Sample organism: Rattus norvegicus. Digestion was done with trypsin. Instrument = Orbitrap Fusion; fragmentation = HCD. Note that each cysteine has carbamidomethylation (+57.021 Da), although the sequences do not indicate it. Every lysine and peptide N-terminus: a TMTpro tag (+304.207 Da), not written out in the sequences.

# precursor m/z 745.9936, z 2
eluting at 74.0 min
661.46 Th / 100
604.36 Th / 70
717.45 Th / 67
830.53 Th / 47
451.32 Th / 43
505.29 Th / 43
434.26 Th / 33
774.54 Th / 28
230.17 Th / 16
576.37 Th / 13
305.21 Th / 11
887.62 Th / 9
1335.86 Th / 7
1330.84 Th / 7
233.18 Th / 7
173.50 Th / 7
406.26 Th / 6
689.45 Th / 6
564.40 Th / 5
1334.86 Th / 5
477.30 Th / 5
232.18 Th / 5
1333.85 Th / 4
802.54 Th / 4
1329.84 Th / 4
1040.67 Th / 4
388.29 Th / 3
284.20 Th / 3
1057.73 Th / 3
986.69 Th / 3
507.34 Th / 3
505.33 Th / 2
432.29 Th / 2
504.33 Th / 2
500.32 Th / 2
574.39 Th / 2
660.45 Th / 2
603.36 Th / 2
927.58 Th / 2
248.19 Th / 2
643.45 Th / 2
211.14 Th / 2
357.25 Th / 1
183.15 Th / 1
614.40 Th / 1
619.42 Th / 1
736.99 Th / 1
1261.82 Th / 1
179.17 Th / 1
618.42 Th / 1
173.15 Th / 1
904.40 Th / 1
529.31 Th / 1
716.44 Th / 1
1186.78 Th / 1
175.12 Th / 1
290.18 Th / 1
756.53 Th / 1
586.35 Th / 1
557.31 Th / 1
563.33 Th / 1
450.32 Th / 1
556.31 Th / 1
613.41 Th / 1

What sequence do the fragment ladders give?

Precursor neutral mass is 1489.973 Da (m/z 745.9936, charge state 2+).

y ladder, read from the C-terminal end, beginning with water plus a proton (19.018):
y1 451.32: +432.30 = K(+304.21)
y2 564.40: +113.08 = L/I
y3 661.46: +97.06 = P
y4 774.54: +113.08 = L/I
y5 887.62: +113.08 = L/I
y6 986.69: +99.07 = V
y7 1057.73: +71.04 = A
Step from the last y ion to MH+: 433.25 = E with the terminal +304.21

b ladder as read from the N-terminus, with a proton (1.007) as the base:
b1 434.26: +433.25 = E with the terminal +304.21
b2 505.29: +71.03 = A
b3 604.36: +99.07 = V
b4 717.45: +113.09 = L/I
b5 830.53: +113.08 = L/I
b6 927.58: +97.05 = P
b7 1040.67: +113.09 = L/I
Gap between the last b ion and the whole peptide (MH+, less water): 432.30 = K(+304.21)

The matching peptide is EAVILPIK; 1489.973 Da is its calculated mass. Note that the steps do not separate L from I.

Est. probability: 0.99
Peaks accounted for:
ion	m/z
y3	661.46
b3	604.36
b4	717.45
b5	830.53
y1	451.32
b2	505.29
b1	434.26
y4	774.54
a3	576.37
whole tag	305.21
y5	887.62
a1	406.26
a4	689.45
y2	564.40
a2	477.30
a5	802.54
b7	1040.67
AVI internal	284.20
y7	1057.73
y6	986.69
b6	927.58
y3-H2O	643.45
LP internal	211.14
LP-CO internal	183.15
p-H2O++	736.99
y4-H2O	756.53
b3-H2O	586.35